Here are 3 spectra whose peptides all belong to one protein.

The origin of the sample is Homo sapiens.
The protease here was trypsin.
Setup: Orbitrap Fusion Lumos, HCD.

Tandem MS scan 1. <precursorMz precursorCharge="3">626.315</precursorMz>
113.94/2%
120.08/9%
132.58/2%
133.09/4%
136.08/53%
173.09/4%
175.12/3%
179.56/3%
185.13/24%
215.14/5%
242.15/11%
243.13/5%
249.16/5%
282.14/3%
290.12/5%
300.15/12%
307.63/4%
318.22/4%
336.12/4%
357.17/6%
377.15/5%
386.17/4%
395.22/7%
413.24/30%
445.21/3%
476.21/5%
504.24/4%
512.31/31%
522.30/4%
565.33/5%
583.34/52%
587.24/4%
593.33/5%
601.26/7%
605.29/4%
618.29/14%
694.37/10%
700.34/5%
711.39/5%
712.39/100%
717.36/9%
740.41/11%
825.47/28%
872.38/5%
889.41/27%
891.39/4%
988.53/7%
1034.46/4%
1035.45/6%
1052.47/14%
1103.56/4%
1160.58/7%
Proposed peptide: LQDFNVGDYIEAVLDR(+10), probability 99%
Peak annotations:
712.39	y6
136.08	immonium Y
583.34	y5
512.31	y4
413.24	y3
825.47	y7
889.41	b8
185.13	y1
1052.47	b9
618.29	b5
300.15	y2
242.15	b2
694.37	y6-H2O
120.08	immonium F
717.36	b6
988.53	y8
1160.58	y10
601.26	b5-NH3
357.17	b3
1035.45	b9-NH3
243.13	internal IE
215.14	internal IE-CO
872.38	b8-NH3
700.34	b6-NH3
377.15	internal DFN
336.12	internal GDY
1103.56	y9
1034.46	b9-H2O
386.17	internal NVGD
504.24	b4

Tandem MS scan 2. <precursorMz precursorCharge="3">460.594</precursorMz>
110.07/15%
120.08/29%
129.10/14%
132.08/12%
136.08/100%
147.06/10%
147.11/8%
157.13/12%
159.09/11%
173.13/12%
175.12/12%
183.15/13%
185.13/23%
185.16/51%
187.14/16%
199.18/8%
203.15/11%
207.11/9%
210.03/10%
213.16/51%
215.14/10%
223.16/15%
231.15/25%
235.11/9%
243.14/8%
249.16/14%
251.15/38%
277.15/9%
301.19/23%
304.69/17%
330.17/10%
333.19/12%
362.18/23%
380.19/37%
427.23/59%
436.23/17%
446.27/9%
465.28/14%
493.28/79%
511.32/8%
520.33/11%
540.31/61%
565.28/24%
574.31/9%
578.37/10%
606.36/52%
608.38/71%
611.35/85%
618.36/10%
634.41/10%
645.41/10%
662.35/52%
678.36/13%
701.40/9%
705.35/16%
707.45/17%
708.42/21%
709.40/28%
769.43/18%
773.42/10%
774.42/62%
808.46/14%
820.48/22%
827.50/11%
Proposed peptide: HLEIIYAINQR(+10), probability 99%
Peak annotations:
136.08	immonium Y
611.35	y5
493.28	b4
774.42	y6
540.31	y4
427.23	y3
606.36	b5
251.15	b2
380.19	b3
185.13	y1
362.18	b3-H2O
769.43	b6
110.07	immonium H
223.16	a2
465.28	a4
249.16	internal IY-CO
215.14	internal LE-CO
578.37	a5
277.15	internal IY
243.14	internal LE

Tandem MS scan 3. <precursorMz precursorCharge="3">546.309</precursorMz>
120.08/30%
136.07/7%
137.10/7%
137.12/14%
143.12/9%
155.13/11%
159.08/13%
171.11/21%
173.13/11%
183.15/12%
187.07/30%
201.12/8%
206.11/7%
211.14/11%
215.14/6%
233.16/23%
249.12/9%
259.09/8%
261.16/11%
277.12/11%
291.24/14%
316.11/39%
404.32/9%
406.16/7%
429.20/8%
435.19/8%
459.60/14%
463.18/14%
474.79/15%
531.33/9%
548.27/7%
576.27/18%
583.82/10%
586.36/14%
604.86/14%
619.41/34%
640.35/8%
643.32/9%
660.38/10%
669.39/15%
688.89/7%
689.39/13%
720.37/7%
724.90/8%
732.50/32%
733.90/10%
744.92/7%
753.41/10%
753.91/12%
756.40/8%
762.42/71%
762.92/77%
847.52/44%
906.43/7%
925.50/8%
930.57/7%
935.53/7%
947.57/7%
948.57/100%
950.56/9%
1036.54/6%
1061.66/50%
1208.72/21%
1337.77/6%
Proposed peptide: IGEEFLTDLSQLK(+8)K(+8), probability 99%
Peak annotations:
948.57	y8
762.92	y13++ isotope
762.42	y13++
1061.66	y9
847.52	y7
316.11	internal GEE
619.41	y5
732.50	y6
187.07	internal GE
120.08	immonium F
233.16	internal FL-CO
171.11	b2
1208.72	y10
576.27	b5
669.39	y11++
474.79	y8++
463.18	internal GEEF
604.86	y10++
137.12	y1-H2O
291.24	y2
159.08	internal GE-CO
753.91	y13-NH3++
155.13	y1
261.16	internal FL
277.12	internal EF
173.13	internal LS-CO
753.41	y13-H2O++
660.38	y11-H2O++
733.90	y12++
143.12	a2
531.33	y9++
249.12	internal EF-CO
404.32	y3
724.90	y12-H2O++
259.09	internal EE
201.12	internal LS
548.27	a5
406.16	internal EEF
930.57	y8-H2O
215.14	internal LT
1337.77	y11

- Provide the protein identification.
  Glycogen phosphorylase, brain form (PYGB, P11216).

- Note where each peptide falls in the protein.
  LQDFNVGDYIEAVLDR (255-270), HLEIIYAINQR (400-410), IGEEFLTDLSQLKK (508-521).

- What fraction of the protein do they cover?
  Covered: 41 of 843 residues = 5%.